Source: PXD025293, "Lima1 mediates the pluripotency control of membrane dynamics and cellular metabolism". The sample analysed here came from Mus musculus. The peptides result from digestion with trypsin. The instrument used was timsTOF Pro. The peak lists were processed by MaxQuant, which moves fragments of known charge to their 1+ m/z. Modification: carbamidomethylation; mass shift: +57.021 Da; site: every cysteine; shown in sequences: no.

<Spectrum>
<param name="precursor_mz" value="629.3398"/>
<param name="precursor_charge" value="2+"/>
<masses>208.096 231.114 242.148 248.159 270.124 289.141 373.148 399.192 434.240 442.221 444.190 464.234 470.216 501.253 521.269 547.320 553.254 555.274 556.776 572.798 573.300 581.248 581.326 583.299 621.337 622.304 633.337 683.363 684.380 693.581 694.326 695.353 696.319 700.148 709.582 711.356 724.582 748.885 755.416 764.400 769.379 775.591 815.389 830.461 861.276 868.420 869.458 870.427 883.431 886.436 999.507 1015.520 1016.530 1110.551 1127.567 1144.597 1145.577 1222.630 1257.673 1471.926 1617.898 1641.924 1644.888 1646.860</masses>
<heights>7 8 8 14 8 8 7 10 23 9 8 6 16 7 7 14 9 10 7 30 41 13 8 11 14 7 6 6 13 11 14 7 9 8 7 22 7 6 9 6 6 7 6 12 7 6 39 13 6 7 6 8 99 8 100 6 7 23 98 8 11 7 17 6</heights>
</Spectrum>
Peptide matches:
  IQFNAHIWTK [0.99]
PTMs: none; Calculated monoisotopic mass: 1256.6666 Da; Share of listed intensity explained: 59%; Protein: Oxysterol-binding protein-related protein 9 (Osbpl9, A2A8Z1); Species: Mus musculus; Measured neutral mass: 1256.665 Da
What each peak is: 248.159 (y2), 434.240 (y3), 547.320 (y4), 684.380 (y5), 755.416 (y6), 869.458 (y7), 1016.530 (y8), 1144.597 (y9), 572.798 (y9^2+), 242.148 (b2), 711.356 (b6), 999.507 (y8-17), 1127.567 (y9-17), 694.326 (b6-17), 683.363 (a6), 1257.673 (precursor), 470.216 (int(FNAH)), 573.300 (y9^2+ iso1)